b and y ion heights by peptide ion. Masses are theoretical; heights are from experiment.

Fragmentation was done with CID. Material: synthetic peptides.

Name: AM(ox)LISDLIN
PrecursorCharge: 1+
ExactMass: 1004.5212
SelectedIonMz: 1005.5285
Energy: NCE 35
mz: [332.16,445.25,561.29,647.31,674.37,760.39,787.46,873.48]
h: [0.01,0.03,0.04,0.09,0.02,0.46,0.02,1.00]
label: ["b3","b4","y5","b6","y6","b7","y7","b8"]

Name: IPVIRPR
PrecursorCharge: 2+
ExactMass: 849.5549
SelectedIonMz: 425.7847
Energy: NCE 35
mz: [175.12,211.14,271.18,272.17,310.21,320.72,369.24,541.36,579.40,640.43,737.48]
h: [0.02,0.02,0.01,0.04,0.02,0.03,1.00,0.06,0.02,0.07,0.03]
label: ["y1","b2","y4^2","y2","b3","y5^2","y6^2","y4","b5","y5","y6"]

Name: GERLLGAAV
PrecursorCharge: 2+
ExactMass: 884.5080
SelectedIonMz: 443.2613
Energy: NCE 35
mz: [187.07,189.12,260.16,317.18,343.17,349.20,384.72,414.75,430.27,456.26,543.35,569.34,626.36,697.40,699.45,768.44]
h: [0.02,0.22,0.02,0.10,0.03,0.02,1.00,0.05,0.04,0.04,0.02,0.20,0.04,0.41,0.03,0.47]
label: ["b2","y2","y3","y4","b3","b7^2","b8^2","y8^2","y5","b4","y6","b5","b6","b7","y7","b8"]

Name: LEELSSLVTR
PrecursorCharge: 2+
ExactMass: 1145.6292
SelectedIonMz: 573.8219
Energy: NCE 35
mz: [175.12,243.13,276.17,331.70,372.18,375.24,452.76,485.26,488.32,517.28,659.32,662.38,772.41,775.47,871.48,904.51,972.52,1033.55]
h: [0.03,0.45,0.22,0.01,0.31,0.28,0.04,0.34,0.16,0.06,0.06,0.82,0.10,0.39,0.10,1.00,0.04,0.04]
label: ["y1","b2","y2","y6^2","b3","y3","y8^2","b4","y4","y9^2","b6","y6","b7","y7","b8","y8","b9","y9"]